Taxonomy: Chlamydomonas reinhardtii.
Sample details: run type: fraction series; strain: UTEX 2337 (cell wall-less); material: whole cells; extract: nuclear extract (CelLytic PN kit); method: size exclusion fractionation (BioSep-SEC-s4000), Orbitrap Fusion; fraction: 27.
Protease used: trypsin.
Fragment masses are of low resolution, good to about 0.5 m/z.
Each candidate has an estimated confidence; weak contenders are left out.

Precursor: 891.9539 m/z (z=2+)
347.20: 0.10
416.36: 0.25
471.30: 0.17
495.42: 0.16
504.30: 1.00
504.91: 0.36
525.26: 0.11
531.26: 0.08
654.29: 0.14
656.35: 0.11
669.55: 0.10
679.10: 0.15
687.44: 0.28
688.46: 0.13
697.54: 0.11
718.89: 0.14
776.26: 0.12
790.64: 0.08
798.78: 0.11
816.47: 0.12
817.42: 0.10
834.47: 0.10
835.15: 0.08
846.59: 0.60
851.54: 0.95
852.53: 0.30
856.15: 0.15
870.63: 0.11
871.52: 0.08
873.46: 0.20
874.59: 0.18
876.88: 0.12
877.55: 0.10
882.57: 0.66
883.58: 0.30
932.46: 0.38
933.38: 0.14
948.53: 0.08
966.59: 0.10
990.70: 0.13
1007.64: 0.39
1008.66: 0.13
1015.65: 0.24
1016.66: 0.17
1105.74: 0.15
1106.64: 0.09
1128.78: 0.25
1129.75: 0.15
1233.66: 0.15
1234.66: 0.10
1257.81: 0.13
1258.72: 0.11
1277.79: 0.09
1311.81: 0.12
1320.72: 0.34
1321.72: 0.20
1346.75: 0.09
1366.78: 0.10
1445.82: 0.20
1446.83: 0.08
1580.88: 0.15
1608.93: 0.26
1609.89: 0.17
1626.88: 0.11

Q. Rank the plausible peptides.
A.
* SVC[Carbamidomethyl]VSQDRPGFLVYR, confident, 99%

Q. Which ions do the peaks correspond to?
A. 347.20 is b3, 504.30 is y8++, 669.55 is y11++, 697.54 is y5, 718.89 is y12++, 776.26 is b7, 851.54 is y7, 852.53 is y7 13C, 882.57 is precursor-H2O++, 932.46 is b8, 933.38 is b8 13C, 1007.64 is y8, 1008.66 is y8 13C, 1233.66 is b11, 1234.66 is b11 13C, 1320.72 is y11-NH3, 1321.72 is y11-NH3 13C, 1346.75 is b12, 1445.82 is b13, 1446.83 is b13 13C, 1580.88 is a14, 1608.93 is b14, 1609.89 is b14 13C